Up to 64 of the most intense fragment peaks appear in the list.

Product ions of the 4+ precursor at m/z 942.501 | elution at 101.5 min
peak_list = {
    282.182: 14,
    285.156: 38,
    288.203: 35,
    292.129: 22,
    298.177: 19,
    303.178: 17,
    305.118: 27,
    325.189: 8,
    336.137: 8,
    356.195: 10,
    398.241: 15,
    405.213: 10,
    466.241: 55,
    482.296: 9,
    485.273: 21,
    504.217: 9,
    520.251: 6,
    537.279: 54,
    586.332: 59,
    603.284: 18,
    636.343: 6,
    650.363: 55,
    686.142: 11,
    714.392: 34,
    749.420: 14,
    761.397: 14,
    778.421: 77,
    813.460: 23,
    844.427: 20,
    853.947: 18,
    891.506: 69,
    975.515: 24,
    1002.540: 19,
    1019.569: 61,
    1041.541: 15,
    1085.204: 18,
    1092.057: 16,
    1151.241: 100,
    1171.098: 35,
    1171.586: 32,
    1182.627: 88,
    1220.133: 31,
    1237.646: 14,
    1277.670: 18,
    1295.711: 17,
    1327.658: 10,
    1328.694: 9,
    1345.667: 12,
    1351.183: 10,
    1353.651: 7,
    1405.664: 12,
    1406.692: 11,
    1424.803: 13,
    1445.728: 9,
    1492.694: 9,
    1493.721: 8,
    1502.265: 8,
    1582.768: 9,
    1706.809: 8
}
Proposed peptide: NIGLSPALLTSPINPQHMTMLNQLYQLQLAYQR 0.90
Chemical formula: C168H272N46O48S2
Calculated monoisotopic mass: 3765.9699 Da
Order not fixed by the main ion series: N1-G3, P6-Q23, Q32-R33
What each peak is: 303.178 -> y2, 466.241 -> y3, 537.279 -> y4, 650.363 -> y5, 778.421 -> y6, 891.506 -> y7, 1019.569 -> y8, 1182.627 -> y9, 1295.711 -> y10, 285.156 -> b3, 398.241 -> b4, 485.273 -> b5, 520.251 -> y4-NH3, 761.397 -> y6-NH3, 1002.540 -> y8-NH3, 749.420 -> b8-NH3, 282.182 -> int(PAL), 292.129 -> int(YQ), 298.177 -> int(LSP), 325.189 -> int(PIN), 356.195 -> int(LNQ), 405.213 -> int(QLY)

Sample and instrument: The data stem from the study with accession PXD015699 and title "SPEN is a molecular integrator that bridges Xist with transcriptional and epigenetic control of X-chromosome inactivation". Species of origin: Mus musculus. Conditions of this sample: material: nuclear extract; extract: GFP-trap immunoprecipitate. Digestion was done with trypsin. Acquisition details: instrument Q Exactive HF-X, fragmentation HCD.